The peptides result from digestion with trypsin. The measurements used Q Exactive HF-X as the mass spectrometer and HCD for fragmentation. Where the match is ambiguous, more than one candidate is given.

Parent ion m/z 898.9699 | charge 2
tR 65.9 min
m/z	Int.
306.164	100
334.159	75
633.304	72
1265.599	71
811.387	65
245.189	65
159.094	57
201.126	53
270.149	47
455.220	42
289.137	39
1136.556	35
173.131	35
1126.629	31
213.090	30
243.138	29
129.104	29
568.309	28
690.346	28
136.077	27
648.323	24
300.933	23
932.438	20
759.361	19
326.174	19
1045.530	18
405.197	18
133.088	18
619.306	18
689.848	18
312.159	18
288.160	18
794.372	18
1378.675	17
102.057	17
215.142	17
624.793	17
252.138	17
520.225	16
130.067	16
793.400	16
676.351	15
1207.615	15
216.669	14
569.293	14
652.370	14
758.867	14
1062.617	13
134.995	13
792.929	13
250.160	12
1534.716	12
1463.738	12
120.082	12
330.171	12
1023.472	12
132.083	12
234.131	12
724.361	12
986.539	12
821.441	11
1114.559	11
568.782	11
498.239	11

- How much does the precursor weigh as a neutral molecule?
  Taking the proton mass 1.00728 off the m/z and then multiplying by 2 gives 1795.925 Da.

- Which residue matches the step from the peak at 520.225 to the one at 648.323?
  Subtraction gives 128.098, which matches the residue mass of lysine (K) (128.095).

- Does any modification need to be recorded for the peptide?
  Negative.

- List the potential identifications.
  1) WFADKYPDIELSSLL (firm)

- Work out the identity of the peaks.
  imm. E 102.06
imm. F 120.08
imm. Y 136.08
imm. W 159.09
int LS-CO 173.13
int LS 201.13
int PD 213.09
int IE-CO 215.14
int IE 243.14
y2 245.19
int LSS-H2O 270.15
int LSS 288.16
a2 306.16
int ELS-H2O 312.16
int PDI 326.17
int ELS 330.17
b2 334.16
b3 405.20
int PDIE 455.22
b4 520.23
int PDIEL 568.31
b9++ 568.78
b10-NH3++ 624.79
b10++ 633.30
b5 648.32
b11++ 689.85
b11++ iso1 690.35
b12-H2O++ 724.36
b6 811.39
b8 1023.47
b9 1136.56
b10 1265.60
b11 1378.68

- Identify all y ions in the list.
  y2.

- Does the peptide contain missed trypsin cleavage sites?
  The number of missed sites is 1: after K5.

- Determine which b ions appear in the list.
  b2, b3, b4, b5, b6, b8, b9, b10 and b11.

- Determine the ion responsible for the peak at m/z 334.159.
  mz=334.159; ion=b2; description=the first 2 residues (WF), charge 1+